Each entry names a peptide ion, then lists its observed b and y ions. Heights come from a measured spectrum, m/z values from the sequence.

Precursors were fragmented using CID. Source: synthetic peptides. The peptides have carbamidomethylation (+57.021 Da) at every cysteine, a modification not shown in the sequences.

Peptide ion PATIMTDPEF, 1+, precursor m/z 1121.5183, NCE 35
383.229, 30 [b4]
392.182, 50 [y3]
507.209, 30 [y4]
514.269, 80 [b5]
615.317, 40 [b6]
730.344, 999 [b7]
739.297, 60 [y6]
852.381, 50 [y7]
953.428, 20 [y8]
956.439, 320 [b9]

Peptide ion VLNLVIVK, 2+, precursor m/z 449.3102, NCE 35
147.113, 30 [y1]
213.160, 270 [b2]
246.181, 30 [y2]
327.203, 60 [b3]
343.234, 10 [y6++]
359.265, 60 [y3]
399.776, 20 [y7++]
440.287, 260 [b4]
458.334, 70 [y4]
539.355, 30 [b5]
571.418, 90 [y5]
652.439, 30 [b6]
685.461, 999 [y6]
751.508, 40 [b7]
798.545, 80 [y7]

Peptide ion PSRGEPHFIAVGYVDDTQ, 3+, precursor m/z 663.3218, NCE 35
248.124, 30 [y2]
363.151, 10 [y3]
381.188, 20 [b7++]
454.722, 60 [b8++]
478.178, 40 [y4]
511.264, 70 [b9++]
527.257, 60 [b5]
546.783, 90 [b10++]
577.246, 70 [y5]
596.317, 280 [b11++]
624.828, 60 [b12++]
706.359, 310 [b13++]
731.354, 20 [y13++]
755.894, 470 [b14++]
797.331, 50 [y7]
813.407, 170 [b15++]
870.921, 360 [b16++]
896.400, 20 [y8]
921.444, 999 [b17++]
967.437, 20 [y9]

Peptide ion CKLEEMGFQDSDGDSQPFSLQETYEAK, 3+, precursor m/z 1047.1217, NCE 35
347.193, 10 [y3]
402.217, 20 [b3]
498.220, 10 [b8++]
510.256, 70 [y4]
531.260, 40 [b4]
611.304, 80 [y5]
656.825, 470 [y11++]
660.302, 50 [b5]
720.792, 50 [b12++]
740.346, 130 [y6]
764.370, 30 [y13++]
791.343, 90 [b6]
806.816, 110 [b14++]
821.883, 20 [y14++]
848.364, 40 [b7]
850.332, 70 [b15++]
868.405, 210 [y7]
907.908, 30 [y16++]
914.362, 430 [b16++]
951.424, 90 [y17++]
962.888, 20 [b17++]
981.489, 170 [y8]
995.432, 120 [b8]
1008.937, 50 [y18++]
1036.422, 40 [b18++]
1068.521, 250 [y9]
1072.966, 20 [y19++]
1079.938, 30 [b19++]
1123.491, 90 [b9]
1136.480, 80 [b20++]
1146.501, 50 [y20++]
1175.011, 100 [y21++]
1200.510, 70 [b21++]
1215.589, 50 [y10]
1238.518, 90 [b10]
1240.531, 90 [y22++]
1265.031, 50 [b22++]
1305.053, 10 [y23++]
1312.642, 999 [y11]
1315.555, 70 [b23++]
1325.550, 50 [b11]
1369.574, 20 [y24++]
1397.086, 20 [b24++]
1426.116, 30 [y25++]
1440.701, 110 [y12]
1461.608, 60 [b25++]
1497.126, 50 [b26++]
1497.599, 80 [b13]
1527.733, 40 [y13]
1612.625, 60 [b14]
1699.781, 50 [y15]
1827.716, 160 [b16]

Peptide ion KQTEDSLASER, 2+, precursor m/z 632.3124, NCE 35
257.161, 70 [b2]
304.162, 30 [y2]
358.208, 20 [b3]
391.194, 150 [y3]
462.231, 210 [y4]
487.251, 30 [b4]
545.257, 20 [b10++]
568.265, 110 [y10++]
575.315, 100 [y5]
602.278, 220 [b5]
662.347, 500 [y6]
689.310, 20 [b6]
777.374, 280 [y7]
802.394, 50 [b7]
873.431, 50 [b8]
906.416, 240 [y8]
960.463, 10 [b9]
1007.464, 999 [y9]
1089.506, 70 [b10]
1135.523, 460 [y10]

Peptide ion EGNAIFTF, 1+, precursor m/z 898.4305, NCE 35
301.114, 38 [b3]
372.151, 202 [b4]
414.202, 76 [y3]
485.235, 923 [b5]
527.286, 101 [y4]
598.324, 38 [y5]
632.304, 999 [b6]
712.366, 63 [y6]
733.352, 835 [b7]
769.388, 63 [y7]

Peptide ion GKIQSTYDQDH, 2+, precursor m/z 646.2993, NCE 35
186.124, 34 [b2]
271.104, 92 [y2]
299.208, 195 [b3]
339.130, 23 [y5++]
389.654, 46 [y6++]
399.162, 172 [y3]
427.266, 172 [b4]
447.222, 23 [b8++]
497.199, 138 [y8++]
511.251, 23 [b9++]
514.298, 390 [b5]
553.741, 103 [y9++]
568.765, 115 [b10++]
615.346, 253 [b6]
617.789, 241 [y10++]
677.253, 276 [y5]
778.409, 482 [b7]
865.332, 999 [y7]
893.436, 494 [b8]
993.391, 253 [y8]
1021.495, 126 [b9]
1106.475, 586 [y9]
1136.522, 390 [b10]

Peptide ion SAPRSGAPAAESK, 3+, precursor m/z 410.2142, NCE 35
159.076, 50 [b2]
234.145, 10 [y2]
301.661, 160 [y6++]
314.164, 50 [b7++]
363.187, 30 [y3]
398.209, 50 [b9++]
434.225, 20 [y4]
487.257, 30 [y10++]
498.249, 20 [b11++]
505.262, 40 [y5]
535.783, 999 [y11++]
541.765, 20 [b12++]
602.314, 40 [y6]
627.321, 70 [b7]

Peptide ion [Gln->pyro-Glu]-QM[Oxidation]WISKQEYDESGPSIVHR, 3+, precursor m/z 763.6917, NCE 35
259.075, 100 [b2]
262.669, 10 [y4++]
306.185, 10 [y5++]
312.178, 180 [y2]
354.711, 330 [y6++]
383.222, 480 [y7++]
387.186, 60 [b6++]
411.246, 649 [y3]
426.738, 270 [y8++]
445.154, 480 [b3]
451.215, 50 [b7++]
491.259, 230 [y9++]
515.737, 80 [b8++]
524.330, 210 [y4]
548.773, 200 [y10++]
558.238, 450 [b4]
597.268, 759 [b9++]
611.362, 230 [y5]
630.304, 240 [y11++]
645.270, 170 [b5]
654.782, 170 [b10++]
694.826, 210 [y12++]
708.415, 999 [y6]
719.303, 160 [b11++]
765.437, 10 [y7]
773.365, 50 [b6]
791.330, 70 [b13++]
822.902, 180 [y14++]
839.856, 549 [b14++]
852.469, 559 [y8]
866.418, 889 [y15++]
883.372, 70 [b15++]
901.424, 120 [b7]
922.961, 320 [y16++]
939.914, 40 [b16++]
981.511, 220 [y9]
989.449, 200 [b17++]
1016.000, 60 [y17++]
1030.466, 260 [b8]
1057.978, 350 [b18++]
1089.518, 10 [y18++]
1096.538, 140 [y10]
1193.530, 120 [b9]
1259.601, 10 [y11]
1308.557, 210 [b10]
1437.599, 80 [b11]
1524.631, 50 [b12]
1581.653, 30 [b13]

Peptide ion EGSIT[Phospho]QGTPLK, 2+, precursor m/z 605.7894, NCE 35
187.071, 30 [b2]
258.163, 30 [y5++]
260.197, 40 [y2]
274.103, 30 [b3]
322.192, 30 [y6++]
357.250, 799 [y3]
387.187, 100 [b4]
412.699, 80 [y7++]
458.297, 190 [y4]
469.241, 70 [y8++]
512.757, 200 [y9++]
515.319, 310 [y5]
541.268, 180 [y10++]
568.201, 999 [b5]
643.377, 100 [y6]
696.260, 40 [b6]
753.281, 20 [b7]
824.391, 210 [y7]
854.329, 50 [b8]
937.475, 40 [y8]
1024.507, 10 [y9]
1064.466, 40 [b10]
1081.529, 40 [y10]

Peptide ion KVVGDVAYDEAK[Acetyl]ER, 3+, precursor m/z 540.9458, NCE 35
175.119, 70 [y1]
228.171, 30 [b2]
237.637, 40 [y3++]
273.156, 110 [y4++]
299.682, 20 [b6++]
304.162, 330 [y2]
327.239, 60 [b3]
335.200, 100 [b7++]
337.677, 100 [y5++]
384.261, 20 [b4]
395.190, 280 [y6++]
416.732, 280 [b8++]
474.267, 999 [y3]
476.722, 539 [y7++]
499.287, 120 [b5]
512.241, 130 [y8++]
545.304, 60 [y4]
561.775, 70 [y9++]
574.285, 549 [b11++]
598.356, 210 [b6]
619.288, 20 [y10++]
647.799, 30 [y11++]
659.338, 300 [b12++]
669.393, 669 [b7]
674.347, 310 [y5]
697.333, 60 [y12++]
723.859, 190 [b13++]
746.868, 70 [y13++]
789.374, 410 [y6]
832.456, 310 [b8]
947.483, 130 [b9]
952.437, 140 [y7]
1076.526, 70 [b10]
1147.563, 20 [b11]

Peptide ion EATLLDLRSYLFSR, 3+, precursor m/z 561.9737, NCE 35
201.087, 10 [b2]
262.151, 130 [y2]
343.187, 10 [y5++]
386.703, 30 [y6++]
409.219, 400 [y3]
456.761, 20 [b8++]
464.754, 150 [y7++]
521.296, 410 [y8++]
522.303, 629 [y4]
528.303, 20 [b5]
578.809, 799 [y9++]
581.809, 30 [b10++]
635.351, 999 [y10++]
638.351, 30 [b11++]
643.330, 40 [b6]
685.367, 40 [y5]
691.893, 170 [y11++]
742.417, 210 [y12++]
772.399, 140 [y6]

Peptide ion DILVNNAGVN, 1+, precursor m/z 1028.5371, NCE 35
342.202, 55 [b3]
441.271, 37 [b4]
474.231, 55 [y5]
555.314, 37 [b5]
588.274, 204 [y6]
669.357, 92 [b6]
687.342, 130 [y7]
740.394, 389 [b7]
797.415, 148 [b8]
800.426, 148 [y8]
896.484, 999 [b9]